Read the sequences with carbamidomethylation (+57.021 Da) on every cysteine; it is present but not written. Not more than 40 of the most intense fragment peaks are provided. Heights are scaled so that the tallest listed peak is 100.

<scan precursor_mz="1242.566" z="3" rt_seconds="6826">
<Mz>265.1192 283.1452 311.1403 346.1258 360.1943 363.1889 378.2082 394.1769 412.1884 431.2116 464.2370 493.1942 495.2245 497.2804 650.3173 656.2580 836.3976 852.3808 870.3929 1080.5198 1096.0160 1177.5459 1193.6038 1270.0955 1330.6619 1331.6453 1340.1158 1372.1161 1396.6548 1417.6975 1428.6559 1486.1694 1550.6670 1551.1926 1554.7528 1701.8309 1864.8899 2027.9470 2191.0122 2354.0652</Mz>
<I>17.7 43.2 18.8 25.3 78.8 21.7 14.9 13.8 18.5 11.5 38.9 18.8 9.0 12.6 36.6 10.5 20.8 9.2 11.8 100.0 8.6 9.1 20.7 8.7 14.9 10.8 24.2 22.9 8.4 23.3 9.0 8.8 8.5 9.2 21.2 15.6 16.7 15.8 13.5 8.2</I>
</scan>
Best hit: LTYFTEDIGM(+15.99)NAYYYYFHSHLPFWWTSEK (confidence 0.99)
PTMs: oxidation on M10 | Monoisotopic mass: 3724.6649 Da | Share of listed intensity explained: 90% | Cleavages seen: 19 of 28 | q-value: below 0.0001 | Neutral mass: 3724.676 Da
Peaks accounted for: {"y8": 1080.5198, "b3-H2O": 360.1943, "YF-CO internal": 283.1452, "y4": 464.2370, "y5": 650.3173, "TED internal": 346.1258, "y11": 1417.6975, "b22++": 1372.1161, "y3": 363.1889, "y12": 1554.7528, "y6": 836.3976, "y9": 1193.6038, "YF internal": 311.1403, "FTED internal": 493.1942, "TYF internal": 412.1884, "TY internal": 265.1192, "y14": 1864.8899, "y15": 2027.9470, "y13": 1701.8309, "b3": 378.2082, "y10": 1330.6619, "TYF-H2O internal": 394.1769, "y16": 2191.0122, "b7": 870.3929, "PFW internal": 431.2116, "b7-H2O": 852.3808, "y17++": 1177.5459, "y22++": 1428.6559, "y23++": 1486.1694, "y19++": 1270.0955, "y16++": 1096.0160, "y22-CH4SO++": 1396.6548, "y17": 2354.0652}

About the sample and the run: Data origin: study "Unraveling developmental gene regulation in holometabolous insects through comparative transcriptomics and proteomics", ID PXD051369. Sample species: Bombyx mori. Experimental condition: material: whole animal; time: pupa, day 3 post-pupation; stage: pupa. Protein digestion was performed with trypsin. Run on Orbitrap Exploris 480, fragmented with HCD.